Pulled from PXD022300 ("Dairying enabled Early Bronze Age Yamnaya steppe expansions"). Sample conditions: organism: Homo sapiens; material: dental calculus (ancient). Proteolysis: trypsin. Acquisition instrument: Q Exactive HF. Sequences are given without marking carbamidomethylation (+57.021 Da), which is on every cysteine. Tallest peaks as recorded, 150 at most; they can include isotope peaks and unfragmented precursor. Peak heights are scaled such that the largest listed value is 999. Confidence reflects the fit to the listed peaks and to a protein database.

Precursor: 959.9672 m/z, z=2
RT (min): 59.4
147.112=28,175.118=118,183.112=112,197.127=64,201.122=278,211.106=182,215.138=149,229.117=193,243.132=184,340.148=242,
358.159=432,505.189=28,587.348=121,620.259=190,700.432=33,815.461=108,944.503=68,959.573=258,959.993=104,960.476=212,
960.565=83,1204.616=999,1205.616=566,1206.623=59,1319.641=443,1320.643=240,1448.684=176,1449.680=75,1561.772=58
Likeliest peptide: EVELEDPYEDLGAQLAK
Certainty: 99%
Runners-up: -
Formula: C84H131N19O32; Intensity explained: 80%; Bonds covered: 10 of 16; Observed mass: 1917.920 Da; Order taken from the database: E1-V2, P7-Y8, G12-A16
Fragment assignments:
* 147.11 = y1
* 201.12 = a2
* 211.11 = b2-H2O
* 215.14 = internal EL-CO
* 229.12 = b2
* 243.13 = internal EL
* 340.15 = b3-H2O
* 358.16 = b3
* 505.19 = internal EDPY
* 587.35 = y6
* 700.43 = y7
* 815.46 = y8
* 944.50 = y9
* 1204.62 = y11
* 1205.62 = y11 isotope
* 1206.62 = y11 2nd isotope
* 1319.64 = y12
* 1320.64 = y12 isotope
* 1448.68 = y13
* 1449.68 = y13 isotope
* 1561.77 = y14